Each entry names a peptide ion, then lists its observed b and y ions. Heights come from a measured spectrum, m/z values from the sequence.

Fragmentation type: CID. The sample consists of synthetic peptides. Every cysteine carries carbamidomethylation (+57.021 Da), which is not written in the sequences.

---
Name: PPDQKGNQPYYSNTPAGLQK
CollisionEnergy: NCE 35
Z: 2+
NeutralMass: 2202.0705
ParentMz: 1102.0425
mz: [310.140, 388.255, 438.198, 445.277, 516.314, 539.780, 566.293, 613.367, 623.315, 688.318, 714.414, 733.867, 737.358, 745.339, 795.863, 819.400, 828.457, 844.389, 865.416, 879.908, 883.447, 908.418, 915.489, 947.476, 962.469, 964.961, 1004.990, 1028.990, 1053.516, 1078.553, 1125.532, 1241.616, 1288.596, 1338.669, 1375.628, 1466.727, 1489.671, 1580.770, 1590.718, 1637.792, 1687.771, 1758.808, 1765.887, 1815.830, 1893.945, 1928.914]
h: [2.0, 3.0, 7.0, 12.0, 3.0, 3.0, 26.0, 67.0, 6.0, 2.0, 17.0, 2.0, 15.0, 1.0, 4.0, 2.0, 11.0, 1.0, 72.0, 2.0, 7.0, 4.0, 49.0, 43.0, 5.0, 12.0, 48.0, 35.0, 30.0, 28.0, 20.0, 6.0, 35.0, 100.0, 13.0, 6.0, 17.0, 7.0, 41.0, 27.0, 1.0, 9.0, 5.0, 2.0, 5.0, 5.0]
label: ["b3", "y3", "b4", "y4", "y5", "y10^2", "b5", "y6", "b6", "b12^2", "y7", "y13^2", "b7", "b13^2", "b14^2", "y15^2", "y8", "b15^2", "b8", "b16^2", "y16^2", "b17^2", "y9", "y17^2", "b9", "b18^2", "y18^2", "b19^2", "y19^2", "y10", "b10", "y11", "b11", "y12", "b12", "y13", "b13", "y14", "b14", "y15", "b15", "b16", "y16", "b17", "y17", "b18"]

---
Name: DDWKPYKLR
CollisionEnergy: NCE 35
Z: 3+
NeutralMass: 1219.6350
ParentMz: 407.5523
mz: [175.119, 231.061, 288.203, 338.711, 402.758, 416.298, 417.140, 495.798, 545.235, 553.311, 579.361, 676.414, 805.352]
h: [2.0, 13.0, 8.0, 17.0, 2.0, 4.0, 2.0, 100.0, 1.0, 12.0, 2.0, 26.0, 1.0]
label: ["y1", "b2", "y2", "y5^2", "y6^2", "y3", "b3", "y7^2", "b4", "y8^2", "y4", "y5", "b6"]

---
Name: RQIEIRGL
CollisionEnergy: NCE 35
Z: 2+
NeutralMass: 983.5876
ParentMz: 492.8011
mz: [189.123, 285.167, 345.224, 398.251, 398.743, 414.751, 427.254, 458.309, 527.294, 587.351, 640.378, 700.435, 828.494, 853.500]
h: [5.0, 3.0, 13.0, 6.0, 59.0, 2.0, 38.0, 100.0, 96.0, 6.0, 19.0, 12.0, 20.0, 2.0]
label: ["y2", "b2", "y3", "b3", "b6^2", "y7^2", "b7^2", "y4", "b4", "y5", "b5", "y6", "y7", "b7"]

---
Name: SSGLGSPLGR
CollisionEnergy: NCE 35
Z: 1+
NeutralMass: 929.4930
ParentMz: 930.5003
mz: [345.177, 402.198, 442.277, 489.230, 529.309, 586.283, 699.367, 756.389, 843.468]
h: [5.3, 2.6, 89.5, 7.9, 27.6, 38.2, 42.1, 100.0, 19.7]
label: ["b4", "b5", "y4", "b6", "y5", "b7", "b8", "b9", "y9"]

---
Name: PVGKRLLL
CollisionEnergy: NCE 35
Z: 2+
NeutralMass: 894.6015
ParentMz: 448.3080
mz: [197.128, 245.186, 254.150, 326.219, 350.247, 382.245, 382.761, 399.782, 514.371, 538.346, 642.466, 651.430, 699.488, 764.514, 798.556]
h: [18.0, 2.0, 2.0, 2.0, 7.0, 4.0, 49.0, 25.0, 7.0, 2.0, 4.0, 3.0, 100.0, 3.0, 13.0]
label: ["b2", "y2", "b3", "b6^2", "y6^2", "b4", "b7^2", "y7^2", "y4", "b5", "y5", "b6", "y6", "b7", "y7"]

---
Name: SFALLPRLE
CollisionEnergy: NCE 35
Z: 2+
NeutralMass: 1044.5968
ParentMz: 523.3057
mz: [235.108, 261.145, 306.145, 406.255, 417.246, 419.229, 479.790, 514.298, 532.313, 627.382, 629.366, 740.466, 785.467, 811.504, 898.551]
h: [10.0, 1.0, 17.0, 4.0, 1.0, 24.0, 1.0, 100.0, 19.0, 30.0, 1.0, 13.0, 1.0, 17.0, 1.0]
label: ["b2", "y2", "b3", "y7^2", "y3", "b4", "y8^2", "y4", "b5", "y5", "b6", "y6", "b7", "y7", "b8"]

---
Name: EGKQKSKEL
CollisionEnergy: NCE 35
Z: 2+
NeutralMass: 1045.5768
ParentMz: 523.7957
mz: [389.239, 393.727, 430.764, 458.248, 459.274, 476.271, 604.366, 732.425, 786.447]
h: [14.3, 14.3, 28.6, 100.0, 71.4, 28.6, 14.3, 28.6, 28.6]
label: ["y3", "b7^2", "y7^2", "b8^2", "y8^2", "y4", "y5", "y6", "b7"]